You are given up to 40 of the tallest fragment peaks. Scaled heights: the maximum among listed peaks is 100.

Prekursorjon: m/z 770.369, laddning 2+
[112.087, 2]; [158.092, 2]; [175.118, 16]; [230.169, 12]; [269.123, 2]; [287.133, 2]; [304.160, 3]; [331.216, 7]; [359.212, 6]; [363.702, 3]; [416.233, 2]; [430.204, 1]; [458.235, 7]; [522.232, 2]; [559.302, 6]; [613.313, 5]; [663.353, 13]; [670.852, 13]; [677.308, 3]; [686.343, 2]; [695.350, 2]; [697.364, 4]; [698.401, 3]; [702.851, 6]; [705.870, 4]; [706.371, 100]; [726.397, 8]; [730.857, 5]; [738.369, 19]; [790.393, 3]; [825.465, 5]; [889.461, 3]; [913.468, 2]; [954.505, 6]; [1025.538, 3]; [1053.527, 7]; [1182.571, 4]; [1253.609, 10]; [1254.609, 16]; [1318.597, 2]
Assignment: (+229.16)-EGM(+15.99)NIVEAM(+15.99)ER (confidence 0.99)
Elemental formula: C59[13C]4H107N16[15N]O23S2
Intensity explained: 38%
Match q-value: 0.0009
Protein match: Peptidyl-prolyl cis-trans isomerase A (PPIA, P62937)
Position in protein: 134-144
Taxon: Homo sapiens
Observed mass: 1538.723 Da
Stretches of unproven order: M3-N4, A8-M9
Ions assigned: imm. R-NH3 (112.09) | y1-NH3 (158.09) | y1 (175.12) | whole tag (230.17) | y2-NH3 (287.13) | y2 (304.16) | a1 (331.22) | b1 (359.21) | b2 (416.23) | y4-CH4SO (458.24) | y4 (522.23) | b4-CH4SO (613.31) | b4 (677.31) | y6-CH4SO (686.34) | b5-CH4SO (726.40) | precursor-CH4SO++ (738.37) | b5 (790.39) | b6-CH4SO (825.47) | b6 (889.46) | y8-CH4SO (913.47) | b7-CH4SO (954.51) | b8-CH4SO (1025.54)

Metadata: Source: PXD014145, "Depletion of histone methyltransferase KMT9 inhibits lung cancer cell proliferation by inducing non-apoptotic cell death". This sample is of Homo sapiens origin. The study asks what the histone methyltransferase KMT9 does in lung cancer cells. A549 lung adenocarcinoma cells were transfected with control siRNA or siRNA against KMT9alpha (4 replicates each), and proteomes were compared by TMT multiplexing alongside RNA-Seq and functional assays. The sample: strain: A549; material: cells; time: 3 days after transfection; medium: DMEM with 10% fetal calf serum; mixed conditions: siControl and siKMT9alpha knock-down, 4 replicates each. The protease used was trypsin. Spectra were acquired by HCD fragmentation; the instrument was Q Exactive.